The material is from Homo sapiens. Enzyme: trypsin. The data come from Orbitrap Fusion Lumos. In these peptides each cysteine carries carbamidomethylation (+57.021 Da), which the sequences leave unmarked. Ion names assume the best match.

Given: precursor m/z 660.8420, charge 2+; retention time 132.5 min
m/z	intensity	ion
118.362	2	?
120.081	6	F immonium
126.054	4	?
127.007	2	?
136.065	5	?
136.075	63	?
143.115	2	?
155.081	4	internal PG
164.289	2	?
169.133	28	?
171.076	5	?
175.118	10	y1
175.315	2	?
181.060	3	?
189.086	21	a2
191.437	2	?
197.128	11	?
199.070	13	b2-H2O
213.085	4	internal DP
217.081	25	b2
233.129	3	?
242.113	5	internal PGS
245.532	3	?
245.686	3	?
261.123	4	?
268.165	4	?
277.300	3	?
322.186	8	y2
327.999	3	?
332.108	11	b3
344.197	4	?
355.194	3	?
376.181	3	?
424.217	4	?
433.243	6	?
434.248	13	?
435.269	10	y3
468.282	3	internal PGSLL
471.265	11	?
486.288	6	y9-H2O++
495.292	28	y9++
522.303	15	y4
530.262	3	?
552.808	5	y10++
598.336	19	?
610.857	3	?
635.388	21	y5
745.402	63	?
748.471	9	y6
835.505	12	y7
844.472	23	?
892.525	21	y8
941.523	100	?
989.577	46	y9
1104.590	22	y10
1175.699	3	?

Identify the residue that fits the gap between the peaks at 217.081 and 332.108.
Observed difference: 115.027. Matching residue: aspartate (D). Residue mass: 115.027.

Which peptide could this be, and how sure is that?
- SEDPGSLLSLFR (0.99)

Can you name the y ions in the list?
y1, y2, y3, y4, y5, y6, y7, y8, y9 and y10.

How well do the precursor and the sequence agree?
Calculation gives m/z 660.8433, hence an error of -2.0 ppm.